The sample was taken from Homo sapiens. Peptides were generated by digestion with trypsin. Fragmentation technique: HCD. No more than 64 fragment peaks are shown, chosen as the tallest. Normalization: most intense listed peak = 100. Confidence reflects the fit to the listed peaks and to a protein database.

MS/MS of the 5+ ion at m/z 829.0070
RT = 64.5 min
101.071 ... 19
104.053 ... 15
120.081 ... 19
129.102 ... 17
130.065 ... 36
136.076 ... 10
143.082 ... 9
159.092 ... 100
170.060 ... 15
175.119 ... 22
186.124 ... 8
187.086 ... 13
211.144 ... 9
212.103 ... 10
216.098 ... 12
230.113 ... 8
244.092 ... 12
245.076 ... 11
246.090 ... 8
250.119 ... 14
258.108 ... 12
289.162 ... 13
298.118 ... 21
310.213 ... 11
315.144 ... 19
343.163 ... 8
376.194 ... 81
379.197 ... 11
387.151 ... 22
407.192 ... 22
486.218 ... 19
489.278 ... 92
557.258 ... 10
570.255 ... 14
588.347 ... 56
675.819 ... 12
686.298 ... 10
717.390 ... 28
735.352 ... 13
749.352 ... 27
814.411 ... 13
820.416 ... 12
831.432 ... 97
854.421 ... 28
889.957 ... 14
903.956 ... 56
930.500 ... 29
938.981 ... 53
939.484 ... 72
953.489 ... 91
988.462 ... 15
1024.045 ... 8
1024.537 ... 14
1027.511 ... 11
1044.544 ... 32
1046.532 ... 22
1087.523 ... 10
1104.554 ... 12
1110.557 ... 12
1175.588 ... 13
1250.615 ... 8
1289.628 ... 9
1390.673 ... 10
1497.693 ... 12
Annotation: 175.12 is y1, 289.16 is y2, 376.19 is y3, 489.28 is y4, 588.35 is y5, 717.39 is y6, 831.43 is y7, 930.50 is y8, 1044.54 is y9, 1175.59 is y10, 1289.63 is y11, 1390.67 is y12, 143.08 is b2, 258.11 is b3, 387.15 is b4, 486.22 is b5, 557.26 is b6, 686.30 is b7, 675.82 is b13²⁺, 1497.69 is b14, 749.35 is b14²⁺, 854.42 is b16²⁺, 903.96 is b17²⁺, 953.49 is b18²⁺, 1046.53 is b19²⁺, 1110.56 is b20²⁺, 814.41 is y7-NH3, 1027.51 is y9-NH3, 230.11 is a3, 186.12 is GK internal, 211.14 is PL internal, 216.10 is TN internal, 244.09 is NE internal, 245.08 is DE internal, 246.09 is NM internal, 310.21 is PLV internal, 315.14 is WQ internal, 343.16 is LND internal, 101.07 is imm Q, 104.05 is imm M, 120.08 is imm F, 159.09 is imm W
Suggested sequence: AADEVAEGKLNDHFPLVVWQTGSGTQTNMNVNEVISNR [very strong, 99%]
Modified residues: none; Elemental formula: C177H278N52O61S; Calculated mass: 4139.9971 Da; Precursor mass error: +0.4 ppm; Explained intensity: 73%; From protein: Fumarate hydratase, mitochondrial (FH, P07954); Species: Homo sapiens; Order not fixed by the main ion series: G8-H13, P15-L16, T21-Q26